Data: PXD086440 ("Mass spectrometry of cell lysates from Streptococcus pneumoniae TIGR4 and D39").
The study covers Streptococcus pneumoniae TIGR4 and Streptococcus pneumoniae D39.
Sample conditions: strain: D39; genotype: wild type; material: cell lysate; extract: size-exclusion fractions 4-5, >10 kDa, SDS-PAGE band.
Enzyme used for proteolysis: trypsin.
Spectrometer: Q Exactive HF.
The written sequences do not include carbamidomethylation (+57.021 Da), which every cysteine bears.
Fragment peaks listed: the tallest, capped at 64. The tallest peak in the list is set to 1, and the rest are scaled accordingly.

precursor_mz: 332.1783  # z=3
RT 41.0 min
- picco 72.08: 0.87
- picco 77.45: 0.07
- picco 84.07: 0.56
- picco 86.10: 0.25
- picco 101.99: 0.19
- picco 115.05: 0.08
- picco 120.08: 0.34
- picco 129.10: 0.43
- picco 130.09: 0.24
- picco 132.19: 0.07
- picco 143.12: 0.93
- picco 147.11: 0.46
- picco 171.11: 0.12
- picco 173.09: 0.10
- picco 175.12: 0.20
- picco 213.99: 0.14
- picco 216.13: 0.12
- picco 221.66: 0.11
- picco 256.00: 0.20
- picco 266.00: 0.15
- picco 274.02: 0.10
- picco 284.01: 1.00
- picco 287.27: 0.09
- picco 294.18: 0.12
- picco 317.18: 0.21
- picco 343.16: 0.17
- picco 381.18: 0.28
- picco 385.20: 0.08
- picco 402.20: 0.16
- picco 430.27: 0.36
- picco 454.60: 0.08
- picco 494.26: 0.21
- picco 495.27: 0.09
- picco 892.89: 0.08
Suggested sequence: SKDAVEAFK
Confidence: 99%
Alternative assignments: none found
Modifications: none
Calculated monoisotopic mass: 993.5131 Da
Precursor mass error: -0.0 ppm
Explained intensity: 34%
Bond coverage: 5 of 8
Source protein: Tagatose-6-phosphate kinase (SPD_0772, A0A0H2ZPQ7)
Residues: 262-270
Species: Streptococcus pneumoniae
Neutral mass: 993.513 Da
Residues whose order the peaks leave open: S1-K2, D3-A4, E6-A7
Marked peaks:
- picco 72.08: 0.87 immonium V
- picco 77.45: 0.07 none
- picco 84.07: 0.56 none
- picco 86.10: 0.25 none
- picco 101.99: 0.19 none
- picco 115.05: 0.08 none
- picco 120.08: 0.34 immonium F
- picco 129.10: 0.43 y1-H2O
- picco 130.09: 0.24 y1-NH3
- picco 132.19: 0.07 none
- picco 143.12: 0.93 none
- picco 147.11: 0.46 y1
- picco 171.11: 0.12 none
- picco 173.09: 0.10 none
- picco 175.12: 0.20 none
- picco 213.99: 0.14 none
- picco 216.13: 0.12 b2
- picco 221.66: 0.11 none
- picco 256.00: 0.20 none
- picco 266.00: 0.15 none
- picco 274.02: 0.10 none
- picco 284.01: 1.00 none
- picco 287.27: 0.09 none
- picco 294.18: 0.12 y2
- picco 317.18: 0.21 none
- picco 343.16: 0.17 none
- picco 381.18: 0.28 none
- picco 385.20: 0.08 none
- picco 402.20: 0.16 b4
- picco 430.27: 0.36 none
- picco 454.60: 0.08 none
- picco 494.26: 0.21 y4
- picco 495.27: 0.09 none
- picco 892.89: 0.08 none